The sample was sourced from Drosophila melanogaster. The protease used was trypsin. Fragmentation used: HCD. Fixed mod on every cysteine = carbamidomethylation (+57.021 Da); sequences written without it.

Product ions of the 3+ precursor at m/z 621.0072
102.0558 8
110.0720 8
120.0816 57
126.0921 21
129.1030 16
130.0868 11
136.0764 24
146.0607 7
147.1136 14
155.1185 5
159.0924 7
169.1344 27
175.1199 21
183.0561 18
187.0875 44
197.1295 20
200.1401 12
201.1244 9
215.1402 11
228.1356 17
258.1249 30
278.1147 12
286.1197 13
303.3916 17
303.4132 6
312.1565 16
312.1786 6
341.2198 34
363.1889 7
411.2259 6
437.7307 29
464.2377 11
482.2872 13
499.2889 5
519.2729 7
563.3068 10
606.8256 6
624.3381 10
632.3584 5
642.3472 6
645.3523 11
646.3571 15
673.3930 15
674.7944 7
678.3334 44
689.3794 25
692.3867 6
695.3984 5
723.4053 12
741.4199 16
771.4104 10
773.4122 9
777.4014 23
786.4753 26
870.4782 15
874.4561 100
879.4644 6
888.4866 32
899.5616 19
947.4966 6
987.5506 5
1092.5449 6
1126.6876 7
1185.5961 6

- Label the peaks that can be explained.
  147.1136 = y1 +K | 363.1889 = y3 +SE | 464.2377 = y4 +T | 563.3068 = y5 +V | 678.3334 = y6 +D | 777.4014 = y7 +V | 874.4561 = y8 +P | 437.7307 = y8 2+ | 642.3472 = b6 | 741.4199 = b7 +V | 888.4866 = b8 +F | 987.5506 = b9 +V | 129.1030 = y1-H2O | 130.0868 = y1-NH3 | 624.3381 = b6-H2O | 723.4053 = b7-H2O | 870.4782 = b8-H2O | 102.0558 = a1 | 215.1402 = a2 | 169.1344 = internal VP-CO | 197.1295 = internal VP | 201.1244 = internal VT | 312.1565 = internal PVD | 411.2259 = internal VPVD | 120.0816 = imm F

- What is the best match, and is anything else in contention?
  ELGDKVVFVPVDVTSEK
Probability: 99%
Close rivals: none